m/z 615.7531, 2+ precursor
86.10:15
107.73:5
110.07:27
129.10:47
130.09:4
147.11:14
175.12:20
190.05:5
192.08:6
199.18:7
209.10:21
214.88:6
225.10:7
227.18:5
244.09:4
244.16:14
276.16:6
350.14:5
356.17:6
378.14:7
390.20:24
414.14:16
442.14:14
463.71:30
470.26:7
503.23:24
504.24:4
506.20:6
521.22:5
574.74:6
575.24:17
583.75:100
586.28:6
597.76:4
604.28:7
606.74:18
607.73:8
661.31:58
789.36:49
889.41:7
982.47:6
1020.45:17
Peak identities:
110.07	imm H
175.12	y1
190.05	b1
378.14	b3-CH4SO
414.14	a3
442.14	b3
463.71	y8 2+
506.20	b4-CH4SO
521.22	y9 2+
583.75	precursor-CH4SO 2+
586.28	y5-H2O
604.28	y5
606.74	precursor-H2O 2+
661.31	y6
789.36	y7
Rank 1: (+42.01)-M(+15.99)DHQGTPC(+57.02)AR (confident)
Bond coverage: 6 of 9
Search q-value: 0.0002
Protein: PDZ domain-containing protein (100123724, A0A7M7G8R3)
Residues: 1-10
Protein's organism: Nasonia vitripennis
Residues the ladder does not order: T6-A9

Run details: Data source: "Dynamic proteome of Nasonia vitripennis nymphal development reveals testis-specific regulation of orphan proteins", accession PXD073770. Origin (species): Nasonia vitripennis. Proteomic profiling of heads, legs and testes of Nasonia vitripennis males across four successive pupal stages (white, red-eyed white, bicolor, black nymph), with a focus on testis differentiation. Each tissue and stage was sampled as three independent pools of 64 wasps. The digest was prepared with trypsin. Instrument for these spectra: Q Exactive HF.